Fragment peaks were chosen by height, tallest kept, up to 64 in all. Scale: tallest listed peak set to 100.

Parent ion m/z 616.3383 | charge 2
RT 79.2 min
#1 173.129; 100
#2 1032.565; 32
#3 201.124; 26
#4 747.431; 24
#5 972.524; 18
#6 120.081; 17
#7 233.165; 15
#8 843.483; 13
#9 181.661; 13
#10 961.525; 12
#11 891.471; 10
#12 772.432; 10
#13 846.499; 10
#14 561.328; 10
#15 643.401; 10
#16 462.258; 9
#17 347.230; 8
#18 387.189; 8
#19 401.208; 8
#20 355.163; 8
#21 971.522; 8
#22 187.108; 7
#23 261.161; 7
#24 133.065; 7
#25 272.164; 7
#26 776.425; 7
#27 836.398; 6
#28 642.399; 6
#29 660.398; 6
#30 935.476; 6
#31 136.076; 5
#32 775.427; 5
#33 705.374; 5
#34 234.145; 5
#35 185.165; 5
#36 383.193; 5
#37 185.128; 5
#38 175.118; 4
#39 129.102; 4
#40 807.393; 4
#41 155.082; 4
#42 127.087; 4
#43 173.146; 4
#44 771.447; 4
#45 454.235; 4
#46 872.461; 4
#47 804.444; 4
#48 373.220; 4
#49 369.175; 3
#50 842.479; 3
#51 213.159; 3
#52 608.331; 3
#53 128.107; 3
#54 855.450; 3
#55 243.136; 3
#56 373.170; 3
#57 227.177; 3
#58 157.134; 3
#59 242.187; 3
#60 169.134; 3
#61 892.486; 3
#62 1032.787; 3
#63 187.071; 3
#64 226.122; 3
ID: FLEAEGLVTPR
Assignment confidence: 90%
Mods: none
Molecular formula: C56H90N14O17
Monoisotopic mass: 1230.6608 Da
Matched intensity: 12%
Cleavages seen: 6 of 10
Protein match: Uncharacterized HTH-type transcriptional regulator Rv1828 (Rv1828, P9WME7)
Location: 35-45
Protein's organism: Mycobacterium tuberculosis
Stretches of unproven order: F1-L2, G6-V8, T9-P10
Ions assigned:
#1 173.129; 100 <n/a>
#2 1032.565; 32 <n/a>
#3 201.124; 26 <n/a>
#4 747.431; 24 <n/a>
#5 972.524; 18 <n/a>
#6 120.081; 17 <imm F>
#7 233.165; 15 <a_2>
#8 843.483; 13 <n/a>
#9 181.661; 13 <n/a>
#10 961.525; 12 <n/a>
#11 891.471; 10 <n/a>
#12 772.432; 10 <n/a>
#13 846.499; 10 <n/a>
#14 561.328; 10 <n/a>
#15 643.401; 10 <n/a>
#16 462.258; 9 <n/a>
#17 347.230; 8 <n/a>
#18 387.189; 8 <n/a>
#19 401.208; 8 <n/a>
#20 355.163; 8 <n/a>
#21 971.522; 8 <y_9>
#22 187.108; 7 <n/a>
#23 261.161; 7 <b_2>
#24 133.065; 7 <n/a>
#25 272.164; 7 <n/a>
#26 776.425; 7 <n/a>
#27 836.398; 6 <n/a>
#28 642.399; 6 <y_6>
#29 660.398; 6 <n/a>
#30 935.476; 6 <n/a>
#31 136.076; 5 <n/a>
#32 775.427; 5 <n/a>
#33 705.374; 5 <n/a>
#34 234.145; 5 <n/a>
#35 185.165; 5 <n/a>
#36 383.193; 5 <n/a>
#37 185.128; 5 <n/a>
#38 175.118; 4 <y_1>
#39 129.102; 4 <n/a>
#40 807.393; 4 <n/a>
#41 155.082; 4 <n/a>
#42 127.087; 4 <n/a>
#43 173.146; 4 <n/a>
#44 771.447; 4 <y_7>
#45 454.235; 4 <n/a>
#46 872.461; 4 <n/a>
#47 804.444; 4 <n/a>
#48 373.220; 4 <y_3>
#49 369.175; 3 <n/a>
#50 842.479; 3 <y_8>
#51 213.159; 3 <n/a>
#52 608.331; 3 <n/a>
#53 128.107; 3 <n/a>
#54 855.450; 3 <n/a>
#55 243.136; 3 <n/a>
#56 373.170; 3 <n/a>
#57 227.177; 3 <n/a>
#58 157.134; 3 <n/a>
#59 242.187; 3 <n/a>
#60 169.134; 3 <n/a>
#61 892.486; 3 <n/a>
#62 1032.787; 3 <n/a>
#63 187.071; 3 <n/a>
#64 226.122; 3 <n/a>
Likely co-fragmented peptide: SIADVSVVDLSK (2+, m/z 616.84): 201.124 b_2 | 234.145 y_2 | 272.164 b_3 | 347.230 y_3 | 387.189 b_4 | 462.258 y_4 | 561.328 y_5 | 660.398 y_6 | 747.431 y_7 | 846.499 y_8 | 961.525 y_9 | 1032.565 y_10

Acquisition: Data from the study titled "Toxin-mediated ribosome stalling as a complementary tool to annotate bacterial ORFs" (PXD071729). Origin (species): Mycobacterium tuberculosis H37Rv. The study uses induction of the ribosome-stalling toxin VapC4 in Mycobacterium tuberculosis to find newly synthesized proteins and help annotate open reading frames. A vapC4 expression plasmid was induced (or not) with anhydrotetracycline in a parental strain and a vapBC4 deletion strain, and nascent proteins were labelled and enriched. Digestion was done with trypsin. Mass spectrometer: Orbitrap Eclipse.